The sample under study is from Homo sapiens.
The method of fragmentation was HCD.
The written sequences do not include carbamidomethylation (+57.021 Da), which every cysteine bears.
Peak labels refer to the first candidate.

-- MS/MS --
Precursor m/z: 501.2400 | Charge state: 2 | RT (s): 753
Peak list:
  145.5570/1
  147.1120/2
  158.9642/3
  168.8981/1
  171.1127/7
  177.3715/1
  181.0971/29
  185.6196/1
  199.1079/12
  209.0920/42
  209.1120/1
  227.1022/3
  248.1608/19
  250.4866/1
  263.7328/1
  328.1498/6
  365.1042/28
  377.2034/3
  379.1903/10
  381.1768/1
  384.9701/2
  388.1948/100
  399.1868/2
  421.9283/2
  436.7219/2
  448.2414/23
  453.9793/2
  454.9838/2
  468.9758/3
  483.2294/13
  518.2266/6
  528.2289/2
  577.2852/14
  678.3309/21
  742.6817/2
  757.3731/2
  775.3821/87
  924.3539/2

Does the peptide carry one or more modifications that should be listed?
Negative.

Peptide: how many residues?
9 residues in total.

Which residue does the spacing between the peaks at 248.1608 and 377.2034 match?
Spacing 129.0426 -> glutamate (E), residue mass 129.0426.

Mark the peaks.
y1 +K: 147.1120
y2 +T: 248.1608
y3 +E: 377.2034
y4 +A: 448.2414
y5 +E: 577.2852
y6 +T: 678.3309
y7 +P: 775.3821
y7^2: 388.1948
y8^2 +P: 436.7219
b2 +EP: 227.1022
y7-18: 757.3731
y7-18^2: 379.1903
b2-18: 209.0920
a2: 199.1079
PTE internal: 328.1498
PTEA internal: 399.1868
PTEAE internal: 528.2289

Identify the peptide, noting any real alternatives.
* EPPTEAETK (0.99)

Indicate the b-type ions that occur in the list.
b2.

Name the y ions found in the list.
y1, y2, y3, y4, y5, y6, y7 and y8.

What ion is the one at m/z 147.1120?
m/z 147.1120 corresponds to y1, i.e. the last residue (K), charge 1+.